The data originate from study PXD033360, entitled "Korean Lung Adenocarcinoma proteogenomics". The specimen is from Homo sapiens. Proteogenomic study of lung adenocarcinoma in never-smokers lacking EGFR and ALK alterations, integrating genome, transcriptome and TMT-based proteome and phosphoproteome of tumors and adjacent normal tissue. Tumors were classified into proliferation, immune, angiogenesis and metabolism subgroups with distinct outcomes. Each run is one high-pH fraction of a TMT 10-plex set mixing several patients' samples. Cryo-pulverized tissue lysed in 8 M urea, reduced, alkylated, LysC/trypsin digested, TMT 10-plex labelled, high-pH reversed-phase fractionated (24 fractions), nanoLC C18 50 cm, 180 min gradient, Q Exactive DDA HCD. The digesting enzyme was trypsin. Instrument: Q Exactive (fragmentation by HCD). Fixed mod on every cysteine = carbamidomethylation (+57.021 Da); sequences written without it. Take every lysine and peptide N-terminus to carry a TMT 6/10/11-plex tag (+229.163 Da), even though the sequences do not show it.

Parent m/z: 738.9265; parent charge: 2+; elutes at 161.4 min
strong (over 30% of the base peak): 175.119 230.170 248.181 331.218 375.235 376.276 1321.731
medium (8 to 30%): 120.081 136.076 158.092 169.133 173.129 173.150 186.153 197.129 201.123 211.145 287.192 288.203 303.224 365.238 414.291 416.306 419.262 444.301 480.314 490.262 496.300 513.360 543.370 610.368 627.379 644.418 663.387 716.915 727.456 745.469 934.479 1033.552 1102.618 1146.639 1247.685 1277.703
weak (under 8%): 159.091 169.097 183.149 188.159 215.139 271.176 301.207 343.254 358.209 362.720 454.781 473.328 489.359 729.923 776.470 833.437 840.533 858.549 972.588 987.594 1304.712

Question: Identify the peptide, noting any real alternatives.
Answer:
- TIVTTLQ(deam)DSIR [high]

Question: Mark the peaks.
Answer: y(1)-NH3 at 158.092, y(1) at 175.119, whole tag at 230.170, y(2)-NH3 at 271.176, y(2) at 288.203, a(1) at 303.224, b(1) at 331.218, y(3)-NH3 at 358.209, y(3) at 375.235, a(2) at 416.306, b(2) at 444.301, y(4) at 490.262, b(3) at 543.370, b(4) at 644.418, b(5)-H2O at 727.456, p-H2O²⁺ at 729.923, b(5) at 745.469, y(7) at 833.437, b(6)-H2O at 840.533, b(6) at 858.549, y(8) at 934.479, b(7) at 987.594, y(9) at 1033.552, b(8) at 1102.618, y(10) at 1146.639